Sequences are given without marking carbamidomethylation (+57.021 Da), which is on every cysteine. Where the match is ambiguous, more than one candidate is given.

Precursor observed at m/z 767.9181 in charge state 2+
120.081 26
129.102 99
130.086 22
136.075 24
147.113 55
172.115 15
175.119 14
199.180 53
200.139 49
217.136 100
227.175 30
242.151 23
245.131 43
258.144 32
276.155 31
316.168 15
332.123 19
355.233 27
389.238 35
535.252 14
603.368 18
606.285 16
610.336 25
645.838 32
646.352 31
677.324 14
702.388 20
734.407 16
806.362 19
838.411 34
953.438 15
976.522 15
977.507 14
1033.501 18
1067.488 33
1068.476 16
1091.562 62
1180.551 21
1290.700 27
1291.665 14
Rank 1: MLAKDELMTILEK, confident, 99%
Mods: none
Molecular formula: C67H119N15O21S2
Intensity explained: 63%
Bond coverage: 10 of 12
Species: Homo sapiens
Precursor neutral mass: 1533.822 Da
Order not fixed by the main ion series: D5-L7
Annotation: 147.113 -> y1 | 276.155 -> y2 | 389.238 -> y3 | 603.368 -> y5 | 734.407 -> y6 | 1091.562 -> y9 | 610.336 -> y10^2 | 1290.700 -> y11 | 702.388 -> y12^2 | 245.131 -> b2 | 316.168 -> b3 | 1033.501 -> b9 | 129.102 -> y1-H2O | 130.086 -> y1-NH3 | 258.144 -> y2-H2O | 217.136 -> a2 | 199.180 -> internal IL-CO | 200.139 -> internal AK | 227.175 -> internal IL

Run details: The specimen is from Homo sapiens. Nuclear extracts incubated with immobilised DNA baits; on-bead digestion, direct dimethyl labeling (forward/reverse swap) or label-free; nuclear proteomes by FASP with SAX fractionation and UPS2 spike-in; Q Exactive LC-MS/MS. Sample conditions: material: peripheral blood mononuclear cell nuclear extract; treatment: none (nuclear proteome); extract: nuclear extract, FASP digest; method: label-free, SAX fractionation; fraction: SAX pH 6. Proteins were digested with trypsin. The fragments were produced by HCD.